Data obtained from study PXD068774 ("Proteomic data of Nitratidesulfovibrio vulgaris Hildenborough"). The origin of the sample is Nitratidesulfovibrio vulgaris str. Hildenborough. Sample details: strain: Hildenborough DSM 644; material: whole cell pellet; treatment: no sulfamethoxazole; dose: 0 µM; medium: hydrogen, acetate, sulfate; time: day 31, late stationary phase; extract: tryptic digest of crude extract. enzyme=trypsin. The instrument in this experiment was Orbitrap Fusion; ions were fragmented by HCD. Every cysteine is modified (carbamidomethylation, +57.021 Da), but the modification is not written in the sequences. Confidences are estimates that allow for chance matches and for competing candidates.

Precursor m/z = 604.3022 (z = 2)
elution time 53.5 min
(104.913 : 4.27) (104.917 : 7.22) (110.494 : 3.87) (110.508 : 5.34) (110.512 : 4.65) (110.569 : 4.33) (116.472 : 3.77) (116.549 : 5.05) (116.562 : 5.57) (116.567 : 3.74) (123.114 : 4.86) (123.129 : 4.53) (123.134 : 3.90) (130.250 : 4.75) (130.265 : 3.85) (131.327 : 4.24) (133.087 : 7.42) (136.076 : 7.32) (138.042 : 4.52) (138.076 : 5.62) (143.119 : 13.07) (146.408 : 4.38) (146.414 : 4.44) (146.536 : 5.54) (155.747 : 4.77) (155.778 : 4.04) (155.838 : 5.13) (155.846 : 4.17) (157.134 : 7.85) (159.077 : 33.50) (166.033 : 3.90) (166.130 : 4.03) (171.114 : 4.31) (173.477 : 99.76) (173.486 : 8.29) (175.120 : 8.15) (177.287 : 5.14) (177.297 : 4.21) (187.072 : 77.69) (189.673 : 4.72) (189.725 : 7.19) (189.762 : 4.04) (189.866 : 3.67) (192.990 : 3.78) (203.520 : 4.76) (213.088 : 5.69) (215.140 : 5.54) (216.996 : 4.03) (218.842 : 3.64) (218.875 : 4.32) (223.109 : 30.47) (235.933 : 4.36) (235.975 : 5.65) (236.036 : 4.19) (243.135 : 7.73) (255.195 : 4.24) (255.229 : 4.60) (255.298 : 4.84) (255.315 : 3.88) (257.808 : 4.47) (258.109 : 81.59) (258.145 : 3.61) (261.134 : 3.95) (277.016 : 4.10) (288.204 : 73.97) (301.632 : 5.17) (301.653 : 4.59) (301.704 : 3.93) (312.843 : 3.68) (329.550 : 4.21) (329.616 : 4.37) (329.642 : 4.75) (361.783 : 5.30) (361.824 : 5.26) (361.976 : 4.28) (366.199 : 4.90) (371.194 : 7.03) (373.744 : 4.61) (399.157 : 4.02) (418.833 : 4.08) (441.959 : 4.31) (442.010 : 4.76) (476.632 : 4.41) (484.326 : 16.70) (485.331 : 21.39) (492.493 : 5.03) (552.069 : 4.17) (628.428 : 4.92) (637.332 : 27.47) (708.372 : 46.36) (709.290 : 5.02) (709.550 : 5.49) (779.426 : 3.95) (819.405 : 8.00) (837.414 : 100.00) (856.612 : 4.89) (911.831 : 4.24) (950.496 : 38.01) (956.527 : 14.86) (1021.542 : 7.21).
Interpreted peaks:
175.12: y1 +R
288.20: y2 +L
637.33: y5 +YAD
708.37: y6 +A
837.41: y7 +E
950.50: y8 +I
1021.54: y9 +A
187.07: b2 +DA
258.11: b3 +A
371.19: b4 +I
819.41: y7-H2O
159.08: a2
215.14: internal IE-CO
243.14: internal IE
136.08: immonium Y
Leading candidate: DAAIEAYADLR, probability 0.99
Modified residues: none
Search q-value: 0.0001
Source protein: Proline--tRNA ligase (proS, Q72CD8)